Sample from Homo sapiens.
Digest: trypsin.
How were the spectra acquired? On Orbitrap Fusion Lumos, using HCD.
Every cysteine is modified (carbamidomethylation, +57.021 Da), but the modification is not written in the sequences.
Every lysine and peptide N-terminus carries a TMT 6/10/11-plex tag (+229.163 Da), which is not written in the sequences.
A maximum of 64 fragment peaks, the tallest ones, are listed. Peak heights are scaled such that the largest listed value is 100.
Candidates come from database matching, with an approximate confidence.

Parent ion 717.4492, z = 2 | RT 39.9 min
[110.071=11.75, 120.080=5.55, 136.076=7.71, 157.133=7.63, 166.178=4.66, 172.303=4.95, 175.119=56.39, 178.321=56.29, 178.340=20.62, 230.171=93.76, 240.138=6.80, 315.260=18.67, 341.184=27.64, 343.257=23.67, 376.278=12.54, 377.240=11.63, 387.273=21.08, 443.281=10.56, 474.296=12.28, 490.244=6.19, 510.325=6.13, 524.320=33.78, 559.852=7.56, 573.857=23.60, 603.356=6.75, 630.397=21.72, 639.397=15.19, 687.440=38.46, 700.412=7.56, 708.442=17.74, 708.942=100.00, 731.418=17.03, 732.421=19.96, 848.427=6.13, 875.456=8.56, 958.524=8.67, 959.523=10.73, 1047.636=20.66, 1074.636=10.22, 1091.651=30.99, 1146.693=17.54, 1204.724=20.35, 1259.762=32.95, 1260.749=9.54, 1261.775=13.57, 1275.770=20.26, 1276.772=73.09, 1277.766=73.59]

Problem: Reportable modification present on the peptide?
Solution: No modification to report.

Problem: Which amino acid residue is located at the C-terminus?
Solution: R, that is, arginine.

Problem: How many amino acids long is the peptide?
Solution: Number of residues: 8.

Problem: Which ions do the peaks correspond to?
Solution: p-NH3++ 708.942 | intact tag 230.171 | y1 175.119 | b5++ 524.320 | y7 1091.651 | b1 343.257 | b6++ 573.857 | b7++ 630.397 | y3 387.273 | b5 1047.636 | a1 315.260 | p-H2O++ 708.442 | b6 1146.693 | b2 474.296 | y7-NH3 1074.636 | y5 603.356

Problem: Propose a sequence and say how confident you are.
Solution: IMKSEVLR (fairly confident, 95%)

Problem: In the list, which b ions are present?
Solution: b1, b2, b5, b6 and b7.

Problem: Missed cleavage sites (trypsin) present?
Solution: Yes; the enzyme missed 1, after K3.

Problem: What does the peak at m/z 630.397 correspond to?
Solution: m/z 630.397 = b7++; the first 7 residues (IMKSEVL), charge 2+.

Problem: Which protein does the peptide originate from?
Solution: 26S proteasome regulatory subunit 6A (PSMC3, P17980), residues 54 to 61.